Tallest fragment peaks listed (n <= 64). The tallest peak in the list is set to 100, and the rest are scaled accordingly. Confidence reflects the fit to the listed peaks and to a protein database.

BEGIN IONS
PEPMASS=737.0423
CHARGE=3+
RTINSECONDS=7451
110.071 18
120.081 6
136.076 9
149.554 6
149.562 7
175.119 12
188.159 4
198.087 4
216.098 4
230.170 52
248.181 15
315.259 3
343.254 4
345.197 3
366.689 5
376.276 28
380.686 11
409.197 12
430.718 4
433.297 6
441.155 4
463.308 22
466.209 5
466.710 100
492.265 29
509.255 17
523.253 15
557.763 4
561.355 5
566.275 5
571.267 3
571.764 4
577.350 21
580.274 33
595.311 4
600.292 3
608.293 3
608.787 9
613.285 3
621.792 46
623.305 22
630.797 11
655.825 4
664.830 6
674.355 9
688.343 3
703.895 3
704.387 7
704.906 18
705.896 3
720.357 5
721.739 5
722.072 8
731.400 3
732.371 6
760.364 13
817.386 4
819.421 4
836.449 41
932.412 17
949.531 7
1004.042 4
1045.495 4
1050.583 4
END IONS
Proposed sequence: [TMT6plex]-FDMHGDINTIVC[Carbamidomethyl]NSK[TMT6plex]
P(correct): 0.99
Runners-up: none in contention
PTMs: a TMT 6/10/11-plex tag on the N-terminus, carbamidomethylation on C12 and a TMT 6/10/11-plex tag on K15 | Chemical formula: C89[13C]8H155N23[15N]2O29S2 | Theoretical neutral mass: 2208.1073 Da | Intensity explained: 73% | Backbone bonds with an ion: 12 of 14 | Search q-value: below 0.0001 | Residues whose order the peaks leave open: F1-D2, V11-C12
Explained peaks: imm. H = 110.071; imm. F = 120.081; internal NT-H2O = 198.087; internal NT = 216.098; intact tag = 230.170; y1 = 376.276; b4++ = 380.686; b5++ = 409.197; internal DMHG = 441.155; y2 = 463.308; b6++ = 466.710; b2 = 492.265; b7++ = 523.253; b8-H2O++ = 571.267; b8-NH3++ = 571.764; y3 = 577.350; b8++ = 580.274; a3 = 595.311; b9-H2O++ = 621.792; b3 = 623.305; b9++ = 630.797; y4-NH3 = 720.357; a4 = 732.371; b4 = 760.364; b5 = 817.386; y5-NH3 = 819.421; y5 = 836.449; b6 = 932.412; y6 = 949.531; b7 = 1045.495; y7 = 1050.583

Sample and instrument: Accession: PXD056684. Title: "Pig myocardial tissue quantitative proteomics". Sample organism: Sus scrofa domesticus. Sample details: strain: Large White; material: myocardial tissue. Proteolytic enzyme: trypsin. The mass spectrometer used was Orbitrap Fusion, with HCD as the fragmentation method.